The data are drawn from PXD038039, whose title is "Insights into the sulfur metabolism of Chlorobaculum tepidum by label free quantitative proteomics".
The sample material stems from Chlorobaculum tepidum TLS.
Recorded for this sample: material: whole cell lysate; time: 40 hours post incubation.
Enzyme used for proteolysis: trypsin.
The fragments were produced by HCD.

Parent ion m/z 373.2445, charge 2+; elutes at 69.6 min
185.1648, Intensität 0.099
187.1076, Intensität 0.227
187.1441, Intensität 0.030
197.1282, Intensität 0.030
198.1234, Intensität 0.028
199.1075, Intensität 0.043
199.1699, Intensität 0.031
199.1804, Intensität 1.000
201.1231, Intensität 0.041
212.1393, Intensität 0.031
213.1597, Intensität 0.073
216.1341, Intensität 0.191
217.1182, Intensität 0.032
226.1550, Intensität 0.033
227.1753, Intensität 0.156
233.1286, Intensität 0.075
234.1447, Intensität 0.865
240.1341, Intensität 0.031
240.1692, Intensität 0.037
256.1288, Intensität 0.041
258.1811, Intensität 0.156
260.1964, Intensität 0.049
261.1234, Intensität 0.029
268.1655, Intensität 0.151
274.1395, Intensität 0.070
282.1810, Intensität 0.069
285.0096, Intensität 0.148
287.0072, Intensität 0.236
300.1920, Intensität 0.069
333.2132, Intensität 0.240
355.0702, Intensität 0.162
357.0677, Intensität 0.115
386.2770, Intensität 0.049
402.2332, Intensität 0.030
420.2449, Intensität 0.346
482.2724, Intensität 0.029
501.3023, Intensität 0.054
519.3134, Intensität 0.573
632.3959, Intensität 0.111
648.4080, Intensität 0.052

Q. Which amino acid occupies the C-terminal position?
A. Lysine [K].

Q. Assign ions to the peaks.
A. 234.1447 [y2+ +SK] | 333.2132 [y3+ +V] | 420.2449 [y4+ +S] | 519.3134 [y5+ +V] | 632.3959 [y6+ +I] | 227.1753 [b2+ +LI] | 216.1341 [y2-H2O+] | 217.1182 [y2-NH3+] | 402.2332 [y4-H2O+] | 501.3023 [y5-H2O+] | 199.1804 [a2+] | 185.1648 [int IV-CO] | 187.1076 [int VS] | 213.1597 [int IV] | 256.1288 [int SVS-H2O] | 274.1395 [int SVS] | 282.1810 [int IVS-H2O] | 300.1920 [int IVS]

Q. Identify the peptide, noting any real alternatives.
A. LIVSVSK (99%)

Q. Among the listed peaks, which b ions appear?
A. b2.